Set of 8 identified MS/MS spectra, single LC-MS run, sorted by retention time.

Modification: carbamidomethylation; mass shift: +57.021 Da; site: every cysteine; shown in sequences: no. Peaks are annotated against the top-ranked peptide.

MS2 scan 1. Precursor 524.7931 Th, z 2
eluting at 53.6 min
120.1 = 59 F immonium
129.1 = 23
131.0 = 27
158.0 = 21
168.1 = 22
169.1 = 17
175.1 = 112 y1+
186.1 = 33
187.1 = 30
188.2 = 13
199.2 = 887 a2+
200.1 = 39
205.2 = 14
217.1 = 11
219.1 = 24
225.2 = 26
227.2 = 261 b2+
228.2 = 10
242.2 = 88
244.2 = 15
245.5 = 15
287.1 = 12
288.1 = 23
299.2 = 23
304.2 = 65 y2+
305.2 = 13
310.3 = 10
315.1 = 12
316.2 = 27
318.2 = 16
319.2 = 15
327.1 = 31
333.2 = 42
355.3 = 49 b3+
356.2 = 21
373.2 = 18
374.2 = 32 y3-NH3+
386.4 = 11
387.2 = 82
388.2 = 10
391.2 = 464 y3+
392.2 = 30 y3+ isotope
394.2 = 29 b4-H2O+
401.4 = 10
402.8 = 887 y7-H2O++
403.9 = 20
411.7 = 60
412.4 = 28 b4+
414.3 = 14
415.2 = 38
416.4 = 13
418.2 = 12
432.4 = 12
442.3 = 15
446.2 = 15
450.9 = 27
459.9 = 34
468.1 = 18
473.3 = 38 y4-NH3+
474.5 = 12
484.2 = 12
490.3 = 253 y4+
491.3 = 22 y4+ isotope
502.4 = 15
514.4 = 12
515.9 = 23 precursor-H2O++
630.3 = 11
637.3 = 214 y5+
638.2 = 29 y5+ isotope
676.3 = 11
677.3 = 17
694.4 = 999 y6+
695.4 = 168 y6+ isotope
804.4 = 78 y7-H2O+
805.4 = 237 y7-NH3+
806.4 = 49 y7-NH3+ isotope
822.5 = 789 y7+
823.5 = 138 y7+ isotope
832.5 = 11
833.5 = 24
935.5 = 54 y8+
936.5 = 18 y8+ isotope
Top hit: LLQGFVSER 0.99
Formula: C47H77N13O14
Precursor error: +0.3 ppm
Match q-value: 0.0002
Neutral mass: 1047.572 Da

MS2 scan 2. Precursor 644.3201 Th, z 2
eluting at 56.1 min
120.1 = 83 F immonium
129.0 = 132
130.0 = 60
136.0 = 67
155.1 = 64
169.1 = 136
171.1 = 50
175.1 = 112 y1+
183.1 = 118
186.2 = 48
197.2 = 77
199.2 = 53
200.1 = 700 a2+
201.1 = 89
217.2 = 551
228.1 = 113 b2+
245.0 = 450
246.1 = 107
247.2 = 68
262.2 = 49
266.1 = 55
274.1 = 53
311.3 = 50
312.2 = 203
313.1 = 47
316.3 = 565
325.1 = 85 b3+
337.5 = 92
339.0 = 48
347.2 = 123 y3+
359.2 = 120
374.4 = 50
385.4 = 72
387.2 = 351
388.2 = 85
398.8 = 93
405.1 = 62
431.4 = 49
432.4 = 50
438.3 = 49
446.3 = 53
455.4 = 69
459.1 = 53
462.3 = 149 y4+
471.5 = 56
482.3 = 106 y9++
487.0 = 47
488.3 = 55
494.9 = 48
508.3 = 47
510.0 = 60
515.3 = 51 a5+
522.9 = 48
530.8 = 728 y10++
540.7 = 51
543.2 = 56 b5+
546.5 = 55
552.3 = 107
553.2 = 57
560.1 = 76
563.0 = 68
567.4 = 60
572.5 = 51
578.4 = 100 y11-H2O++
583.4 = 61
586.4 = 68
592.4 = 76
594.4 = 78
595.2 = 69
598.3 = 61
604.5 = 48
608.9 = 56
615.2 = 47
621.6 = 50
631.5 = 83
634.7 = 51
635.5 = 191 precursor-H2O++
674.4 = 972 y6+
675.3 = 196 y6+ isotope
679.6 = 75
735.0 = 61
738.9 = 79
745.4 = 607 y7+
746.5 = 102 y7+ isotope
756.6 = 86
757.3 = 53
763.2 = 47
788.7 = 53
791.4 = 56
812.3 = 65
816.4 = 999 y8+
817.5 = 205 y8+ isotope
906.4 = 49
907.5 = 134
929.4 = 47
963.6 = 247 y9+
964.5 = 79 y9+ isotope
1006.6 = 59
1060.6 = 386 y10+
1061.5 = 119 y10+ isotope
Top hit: NLPFAAPDDTAR 0.99
Formula: C56H86N16O19
Precursor error: +0.1 ppm
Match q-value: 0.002
Neutral mass: 1286.626 Da

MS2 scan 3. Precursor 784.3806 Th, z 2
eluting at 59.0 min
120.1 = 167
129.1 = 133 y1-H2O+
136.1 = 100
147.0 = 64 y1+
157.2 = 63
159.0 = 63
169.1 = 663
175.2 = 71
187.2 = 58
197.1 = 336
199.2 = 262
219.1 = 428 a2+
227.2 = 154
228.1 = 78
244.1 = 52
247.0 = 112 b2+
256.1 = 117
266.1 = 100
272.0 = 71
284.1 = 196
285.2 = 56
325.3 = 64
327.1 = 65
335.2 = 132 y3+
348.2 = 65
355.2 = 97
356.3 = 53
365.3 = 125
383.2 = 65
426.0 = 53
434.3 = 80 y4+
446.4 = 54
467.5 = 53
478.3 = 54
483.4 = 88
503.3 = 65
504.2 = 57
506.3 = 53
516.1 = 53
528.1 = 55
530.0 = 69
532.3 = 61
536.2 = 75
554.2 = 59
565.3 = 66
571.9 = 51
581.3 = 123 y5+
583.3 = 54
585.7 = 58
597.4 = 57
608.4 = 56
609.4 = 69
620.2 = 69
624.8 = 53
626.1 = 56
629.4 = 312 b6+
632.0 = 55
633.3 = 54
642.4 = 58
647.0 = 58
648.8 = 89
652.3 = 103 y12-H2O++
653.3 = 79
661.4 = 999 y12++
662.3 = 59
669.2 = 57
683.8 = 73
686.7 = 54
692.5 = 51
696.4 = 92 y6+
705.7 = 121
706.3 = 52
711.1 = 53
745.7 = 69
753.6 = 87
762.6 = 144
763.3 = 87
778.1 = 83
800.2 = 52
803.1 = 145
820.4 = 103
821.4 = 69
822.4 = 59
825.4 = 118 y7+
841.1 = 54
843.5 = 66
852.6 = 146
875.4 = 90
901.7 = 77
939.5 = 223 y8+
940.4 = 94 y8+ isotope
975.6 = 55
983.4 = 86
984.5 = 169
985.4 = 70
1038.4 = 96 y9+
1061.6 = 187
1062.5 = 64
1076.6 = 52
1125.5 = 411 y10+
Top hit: FVPVSVNEDM[+15.9949]VGMK 0.98
Formula: C68H110N16O22S2
Precursor error: +2.8 ppm
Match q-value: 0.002
Neutral mass: 1566.747 Da

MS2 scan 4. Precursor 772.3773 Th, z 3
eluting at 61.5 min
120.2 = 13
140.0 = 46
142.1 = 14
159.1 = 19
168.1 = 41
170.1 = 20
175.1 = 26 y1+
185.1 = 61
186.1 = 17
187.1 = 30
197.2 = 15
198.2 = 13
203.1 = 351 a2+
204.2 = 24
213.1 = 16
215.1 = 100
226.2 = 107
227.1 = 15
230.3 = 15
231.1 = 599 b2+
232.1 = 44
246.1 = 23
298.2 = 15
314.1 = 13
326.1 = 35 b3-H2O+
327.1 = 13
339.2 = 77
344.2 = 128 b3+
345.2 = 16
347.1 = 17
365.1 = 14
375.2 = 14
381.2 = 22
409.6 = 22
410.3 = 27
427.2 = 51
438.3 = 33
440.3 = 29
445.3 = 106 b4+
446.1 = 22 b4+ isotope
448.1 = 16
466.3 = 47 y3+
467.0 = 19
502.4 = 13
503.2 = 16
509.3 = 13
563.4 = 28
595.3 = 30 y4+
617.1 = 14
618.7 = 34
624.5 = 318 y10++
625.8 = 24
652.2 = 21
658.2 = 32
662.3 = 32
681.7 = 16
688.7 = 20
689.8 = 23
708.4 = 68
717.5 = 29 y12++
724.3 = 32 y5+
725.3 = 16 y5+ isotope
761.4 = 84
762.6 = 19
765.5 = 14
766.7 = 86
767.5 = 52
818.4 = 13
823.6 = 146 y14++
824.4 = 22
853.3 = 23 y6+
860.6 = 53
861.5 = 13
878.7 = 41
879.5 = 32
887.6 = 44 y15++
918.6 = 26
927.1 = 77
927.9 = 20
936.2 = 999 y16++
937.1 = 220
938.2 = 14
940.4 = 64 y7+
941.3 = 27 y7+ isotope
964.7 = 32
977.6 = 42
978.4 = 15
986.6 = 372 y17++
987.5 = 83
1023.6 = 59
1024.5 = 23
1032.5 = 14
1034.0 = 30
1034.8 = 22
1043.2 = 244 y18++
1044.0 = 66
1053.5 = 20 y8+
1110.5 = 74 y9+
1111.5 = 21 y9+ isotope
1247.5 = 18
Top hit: TEITPQIVADHGLSEEEYQR 0.99
Formula: C99H155N27O37
Precursor error: +1.0 ppm
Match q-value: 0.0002
Neutral mass: 2314.110 Da

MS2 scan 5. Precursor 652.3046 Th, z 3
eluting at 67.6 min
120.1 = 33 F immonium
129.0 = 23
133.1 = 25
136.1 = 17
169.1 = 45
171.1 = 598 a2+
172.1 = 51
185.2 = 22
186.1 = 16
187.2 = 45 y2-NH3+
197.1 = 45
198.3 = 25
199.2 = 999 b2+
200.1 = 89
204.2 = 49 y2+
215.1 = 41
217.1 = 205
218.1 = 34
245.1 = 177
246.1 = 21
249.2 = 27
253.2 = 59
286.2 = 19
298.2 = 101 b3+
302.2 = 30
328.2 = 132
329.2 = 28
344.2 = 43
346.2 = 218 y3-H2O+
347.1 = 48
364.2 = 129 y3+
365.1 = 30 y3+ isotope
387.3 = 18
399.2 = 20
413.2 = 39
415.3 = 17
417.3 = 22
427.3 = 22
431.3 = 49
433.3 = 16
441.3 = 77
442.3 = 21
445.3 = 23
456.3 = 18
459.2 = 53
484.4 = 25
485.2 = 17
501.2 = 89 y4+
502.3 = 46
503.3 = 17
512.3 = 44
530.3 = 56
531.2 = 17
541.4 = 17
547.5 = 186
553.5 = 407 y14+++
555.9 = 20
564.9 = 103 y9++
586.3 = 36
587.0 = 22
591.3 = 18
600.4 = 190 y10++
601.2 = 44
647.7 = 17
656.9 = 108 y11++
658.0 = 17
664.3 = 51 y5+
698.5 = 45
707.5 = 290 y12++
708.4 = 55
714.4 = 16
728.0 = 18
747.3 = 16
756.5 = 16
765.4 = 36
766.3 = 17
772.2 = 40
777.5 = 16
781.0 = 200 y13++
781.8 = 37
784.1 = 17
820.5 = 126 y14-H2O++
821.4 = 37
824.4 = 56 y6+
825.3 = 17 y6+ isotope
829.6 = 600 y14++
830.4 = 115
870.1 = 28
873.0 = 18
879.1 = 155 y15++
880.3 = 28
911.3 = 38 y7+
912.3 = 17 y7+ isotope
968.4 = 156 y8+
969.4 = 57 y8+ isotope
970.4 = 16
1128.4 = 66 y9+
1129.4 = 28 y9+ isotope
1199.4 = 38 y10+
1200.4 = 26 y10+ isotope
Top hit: VVVPFTIACGSCYHCGK 0.99
Formula: C85H131N23O24S3
Precursor error: +1.0 ppm
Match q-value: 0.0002
Neutral mass: 1953.892 Da

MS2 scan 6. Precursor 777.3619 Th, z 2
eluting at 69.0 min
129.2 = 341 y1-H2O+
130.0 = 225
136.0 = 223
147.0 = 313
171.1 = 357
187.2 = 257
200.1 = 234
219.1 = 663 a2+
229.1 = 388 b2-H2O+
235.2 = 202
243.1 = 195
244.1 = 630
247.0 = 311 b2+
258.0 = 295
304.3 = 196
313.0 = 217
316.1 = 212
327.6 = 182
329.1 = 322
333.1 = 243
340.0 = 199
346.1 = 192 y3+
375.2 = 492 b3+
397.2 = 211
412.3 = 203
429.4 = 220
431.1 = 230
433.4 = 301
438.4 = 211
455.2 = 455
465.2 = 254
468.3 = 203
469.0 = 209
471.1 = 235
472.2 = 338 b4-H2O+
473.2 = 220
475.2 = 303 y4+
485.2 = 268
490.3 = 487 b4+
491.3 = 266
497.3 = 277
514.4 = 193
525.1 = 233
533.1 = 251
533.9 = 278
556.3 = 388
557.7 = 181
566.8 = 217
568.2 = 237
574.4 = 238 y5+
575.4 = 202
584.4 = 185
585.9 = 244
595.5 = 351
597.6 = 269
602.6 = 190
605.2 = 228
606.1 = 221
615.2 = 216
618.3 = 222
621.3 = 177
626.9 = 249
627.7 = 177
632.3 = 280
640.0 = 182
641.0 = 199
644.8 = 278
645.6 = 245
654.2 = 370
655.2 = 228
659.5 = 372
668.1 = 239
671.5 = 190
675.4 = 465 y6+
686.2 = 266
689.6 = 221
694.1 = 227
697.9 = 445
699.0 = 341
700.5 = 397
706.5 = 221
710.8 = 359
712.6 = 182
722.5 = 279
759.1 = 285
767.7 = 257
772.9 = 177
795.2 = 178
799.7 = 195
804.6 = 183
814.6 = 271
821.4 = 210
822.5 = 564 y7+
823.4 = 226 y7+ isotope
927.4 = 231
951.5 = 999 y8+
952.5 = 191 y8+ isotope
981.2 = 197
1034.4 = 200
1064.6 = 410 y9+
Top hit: DMQDIEFTVEQAK 0.99
Formula: C66H104N16O25S
Precursor error: +0.9 ppm
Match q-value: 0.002
Neutral mass: 1552.709 Da

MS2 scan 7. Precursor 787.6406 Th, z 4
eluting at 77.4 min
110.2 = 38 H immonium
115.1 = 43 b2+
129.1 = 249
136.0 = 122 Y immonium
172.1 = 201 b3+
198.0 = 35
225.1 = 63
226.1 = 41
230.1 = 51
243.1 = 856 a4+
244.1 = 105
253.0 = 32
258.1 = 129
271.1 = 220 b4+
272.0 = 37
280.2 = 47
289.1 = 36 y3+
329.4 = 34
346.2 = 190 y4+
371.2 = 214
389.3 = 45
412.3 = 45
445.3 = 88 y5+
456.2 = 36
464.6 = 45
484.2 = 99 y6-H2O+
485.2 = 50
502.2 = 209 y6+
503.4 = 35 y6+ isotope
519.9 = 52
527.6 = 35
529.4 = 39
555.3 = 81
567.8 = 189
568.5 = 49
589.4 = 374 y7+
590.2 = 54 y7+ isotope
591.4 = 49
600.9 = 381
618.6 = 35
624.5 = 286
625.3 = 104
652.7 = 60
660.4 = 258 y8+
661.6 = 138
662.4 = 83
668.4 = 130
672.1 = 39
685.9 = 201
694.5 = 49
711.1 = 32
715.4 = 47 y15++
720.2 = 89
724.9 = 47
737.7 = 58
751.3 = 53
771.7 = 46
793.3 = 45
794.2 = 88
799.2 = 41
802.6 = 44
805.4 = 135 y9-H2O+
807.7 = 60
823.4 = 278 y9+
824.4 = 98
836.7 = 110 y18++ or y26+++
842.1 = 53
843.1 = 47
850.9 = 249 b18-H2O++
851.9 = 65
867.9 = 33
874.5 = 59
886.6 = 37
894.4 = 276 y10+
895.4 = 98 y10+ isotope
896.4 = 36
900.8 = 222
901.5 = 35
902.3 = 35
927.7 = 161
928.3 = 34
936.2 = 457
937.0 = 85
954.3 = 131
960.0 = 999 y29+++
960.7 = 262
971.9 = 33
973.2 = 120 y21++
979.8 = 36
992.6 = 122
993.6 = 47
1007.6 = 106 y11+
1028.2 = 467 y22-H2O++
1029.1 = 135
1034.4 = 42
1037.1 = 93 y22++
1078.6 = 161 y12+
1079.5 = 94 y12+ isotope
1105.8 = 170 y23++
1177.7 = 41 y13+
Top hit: GGGVPCLIAIHQDASGNAHDVALAYASGVGGGR 0.99
Formula: C133H211N43O44S
Precursor error: +0.5 ppm
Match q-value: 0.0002
Neutral mass: 3146.533 Da

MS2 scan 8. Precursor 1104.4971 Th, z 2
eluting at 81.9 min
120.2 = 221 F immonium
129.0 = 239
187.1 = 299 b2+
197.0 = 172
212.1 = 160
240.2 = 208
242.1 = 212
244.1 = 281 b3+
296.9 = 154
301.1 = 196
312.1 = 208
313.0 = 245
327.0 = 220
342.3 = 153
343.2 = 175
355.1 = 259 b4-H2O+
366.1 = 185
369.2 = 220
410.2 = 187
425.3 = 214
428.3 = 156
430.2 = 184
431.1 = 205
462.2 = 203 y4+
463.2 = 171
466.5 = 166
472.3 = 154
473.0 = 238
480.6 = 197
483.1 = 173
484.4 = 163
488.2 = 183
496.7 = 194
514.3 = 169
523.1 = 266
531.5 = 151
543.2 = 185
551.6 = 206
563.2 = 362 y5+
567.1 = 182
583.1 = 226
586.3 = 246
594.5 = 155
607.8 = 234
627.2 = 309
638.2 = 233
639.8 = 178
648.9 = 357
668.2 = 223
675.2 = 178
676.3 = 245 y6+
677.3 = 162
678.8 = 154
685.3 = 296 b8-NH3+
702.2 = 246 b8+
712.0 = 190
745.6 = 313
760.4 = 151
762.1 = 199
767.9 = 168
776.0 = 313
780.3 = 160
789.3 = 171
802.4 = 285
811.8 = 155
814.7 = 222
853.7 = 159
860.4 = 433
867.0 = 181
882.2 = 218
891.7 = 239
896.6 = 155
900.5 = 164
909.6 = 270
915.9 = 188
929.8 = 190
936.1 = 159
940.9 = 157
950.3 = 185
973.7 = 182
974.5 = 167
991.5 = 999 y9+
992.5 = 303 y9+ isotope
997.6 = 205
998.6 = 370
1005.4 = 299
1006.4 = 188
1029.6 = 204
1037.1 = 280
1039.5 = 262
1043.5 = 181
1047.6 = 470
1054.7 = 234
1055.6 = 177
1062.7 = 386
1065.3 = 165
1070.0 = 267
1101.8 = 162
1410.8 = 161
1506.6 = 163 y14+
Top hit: EGGEQGGSPEFAAPAFLTGDRD 0.90
Formula: C94H138N26O36
Precursor error: +1.3 ppm
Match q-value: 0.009
Neutral mass: 2206.980 Da

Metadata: The study's record names Rhizobium sp. Leaf68 and Sphingomonas sp. Leaf257. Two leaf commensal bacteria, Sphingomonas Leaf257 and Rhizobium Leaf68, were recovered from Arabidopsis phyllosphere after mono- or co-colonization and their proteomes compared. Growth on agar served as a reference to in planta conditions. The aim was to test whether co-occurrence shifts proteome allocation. Cleavage enzyme: trypsin. For these measurements the instrument was Orbitrap Fusion and fragmentation was done by HCD. Low-resolution MS/MS; allow 0.5 m/z on fragment masses.